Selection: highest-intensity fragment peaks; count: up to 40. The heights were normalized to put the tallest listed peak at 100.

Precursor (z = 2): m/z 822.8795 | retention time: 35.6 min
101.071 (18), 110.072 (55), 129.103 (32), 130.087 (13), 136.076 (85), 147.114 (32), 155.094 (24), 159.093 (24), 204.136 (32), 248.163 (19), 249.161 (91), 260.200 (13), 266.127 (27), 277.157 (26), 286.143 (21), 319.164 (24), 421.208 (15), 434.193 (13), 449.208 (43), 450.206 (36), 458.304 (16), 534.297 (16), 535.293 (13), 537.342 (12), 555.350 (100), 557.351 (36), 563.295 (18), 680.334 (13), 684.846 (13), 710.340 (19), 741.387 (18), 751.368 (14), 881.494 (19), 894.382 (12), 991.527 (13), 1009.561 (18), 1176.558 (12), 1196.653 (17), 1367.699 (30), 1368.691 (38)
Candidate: HQETLAAIESMDN[+0.9840]GK (prob. 90%)
Modifications: deamidation on N13 | Calculated monoisotopic mass: 1643.7461 Da | Share of listed intensity explained: 26% | Bond coverage: 7 of 14 | Residues the ladder does not order: H1-Q2, E3-A6, I8-M11
Ions assigned:
110.072  imm H
204.136  y2
129.103  y1-H2O
147.114  y1
266.127  b2
319.164  y3
101.071  imm Q
751.368  b7
130.087  y1-NH3
434.193  y4
680.334  b6
894.382  y8

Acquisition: Species of origin: Saccharomyces cerevisiae. The protein sample was treated with trypsin for digestion. Frag. method: HCD.